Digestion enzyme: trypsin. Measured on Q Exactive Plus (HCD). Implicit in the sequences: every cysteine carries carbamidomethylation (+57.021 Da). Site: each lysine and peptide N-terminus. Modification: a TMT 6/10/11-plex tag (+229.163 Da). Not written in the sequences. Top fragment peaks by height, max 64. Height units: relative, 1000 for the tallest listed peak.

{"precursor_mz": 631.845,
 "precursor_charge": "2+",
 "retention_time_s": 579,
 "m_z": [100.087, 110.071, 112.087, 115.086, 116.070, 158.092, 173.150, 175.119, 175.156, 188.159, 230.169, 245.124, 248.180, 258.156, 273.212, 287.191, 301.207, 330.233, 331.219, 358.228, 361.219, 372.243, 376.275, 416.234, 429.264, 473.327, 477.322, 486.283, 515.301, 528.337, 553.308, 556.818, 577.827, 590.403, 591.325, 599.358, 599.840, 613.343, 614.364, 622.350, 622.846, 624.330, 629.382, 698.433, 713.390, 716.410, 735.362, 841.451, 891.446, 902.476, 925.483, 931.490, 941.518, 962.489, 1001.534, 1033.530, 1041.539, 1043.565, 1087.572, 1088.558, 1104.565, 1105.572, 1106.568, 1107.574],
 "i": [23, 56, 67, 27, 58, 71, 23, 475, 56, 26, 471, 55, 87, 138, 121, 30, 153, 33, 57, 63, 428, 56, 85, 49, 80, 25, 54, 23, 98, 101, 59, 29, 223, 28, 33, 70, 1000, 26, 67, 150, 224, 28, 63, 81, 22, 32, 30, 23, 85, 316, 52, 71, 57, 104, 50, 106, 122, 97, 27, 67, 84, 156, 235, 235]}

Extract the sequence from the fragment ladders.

Precursor record: m/z 631.845 | charge 2+ | neutral mass 1261.675 Da.

Take water plus a proton (19.018) as the start and read the y series from the C-terminus:
y1 175.119: +156.101 = R
y3 361.219: +186.100 = a gap (could be S + V, in either order)
y? 735.362: +374.143 = residues not identified by this step
y? 891.446: +156.084 = a gap (could be R, or G + V, in either order)
y? 962.489: +71.043 = A
Subtract the last y ion from the whole peptide (MH+): 300.19 = A with the terminal +229.16

b ladder from the N-terminus, baseline proton = 1.007:
b1 301.207: +300.200 = A with the terminal +229.16
b2 372.243: +71.036 = A
b3 429.264: +57.021 = G
b4 528.337: +99.073 = V
b5 629.382: +101.045 = T
b6 716.410: +87.028 = S
b? 902.476: +186.066 = a gap (could be W, or A + D, or E + G, in either order)
End of the b ladder to MH+ - H2O: 342.20 = a gap (could be R + W, in either order)

Combined: AAGVTS[gap 186.066][gap 186.100]R. These steps give only the mass of each gap.

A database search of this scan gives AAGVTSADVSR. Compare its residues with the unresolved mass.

186.066 = AD (calculated 186.064)
186.100 = VS (calculated 186.100)
Whole peptide: calculated 1261.683 Da, measured 1261.675.

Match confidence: 99%
Labelled peaks: 175.119 y1, 230.169 intact tag, 361.219 y3, 902.476 b8, 622.846 precursor-H2O^2+, 301.207 b1, 273.212 a1, 962.489 y10, 528.337 b4, 891.446 y9, 429.264 b3, 158.092 y1-NH3, 112.087 immonium R-NH3, 629.382 b5, 372.243 b2, 245.124 y2-NH3, 716.410 b6, 735.362 y7